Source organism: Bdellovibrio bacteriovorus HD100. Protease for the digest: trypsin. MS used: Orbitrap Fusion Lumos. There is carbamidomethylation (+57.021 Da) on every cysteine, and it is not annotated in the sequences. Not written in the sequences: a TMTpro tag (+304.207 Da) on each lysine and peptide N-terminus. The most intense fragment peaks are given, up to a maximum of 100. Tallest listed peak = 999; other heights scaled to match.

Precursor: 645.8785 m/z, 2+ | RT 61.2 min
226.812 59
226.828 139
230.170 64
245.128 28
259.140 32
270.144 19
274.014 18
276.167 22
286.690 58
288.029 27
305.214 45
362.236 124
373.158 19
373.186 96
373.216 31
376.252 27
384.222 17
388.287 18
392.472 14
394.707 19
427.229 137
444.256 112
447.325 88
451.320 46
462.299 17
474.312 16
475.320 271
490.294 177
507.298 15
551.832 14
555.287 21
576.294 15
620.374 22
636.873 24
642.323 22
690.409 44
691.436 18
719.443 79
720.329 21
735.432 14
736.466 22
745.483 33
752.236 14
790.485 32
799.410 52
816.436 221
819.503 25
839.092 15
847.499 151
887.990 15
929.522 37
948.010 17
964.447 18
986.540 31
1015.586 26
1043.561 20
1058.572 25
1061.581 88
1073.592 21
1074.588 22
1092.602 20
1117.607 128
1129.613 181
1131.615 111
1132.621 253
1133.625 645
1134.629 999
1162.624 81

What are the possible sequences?
GLPFQPATR
Probability: 0.99
Lower-ranked matches: nothing close

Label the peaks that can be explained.
259.140,y2-NH3
270.144,internal PAT
276.167,y2
305.214,intact tag
362.236,b1
373.186,internal PFQ
427.229,y4-NH3
444.256,y4
447.325,a2
475.320,b2
555.287,y5-NH3
636.873,precursor-H2O^2
642.323,internal PFQPAT
719.443,b4
799.410,y7-NH3
816.436,y7
819.503,a5
847.499,b5
929.522,y8
1015.586,b7

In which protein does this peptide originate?
Uncharacterized protein (Bd2932, Q6MJ51), residues 1018 to 1026.

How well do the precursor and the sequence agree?
The m/z calculates to 645.8781, so the error is +0.6 ppm.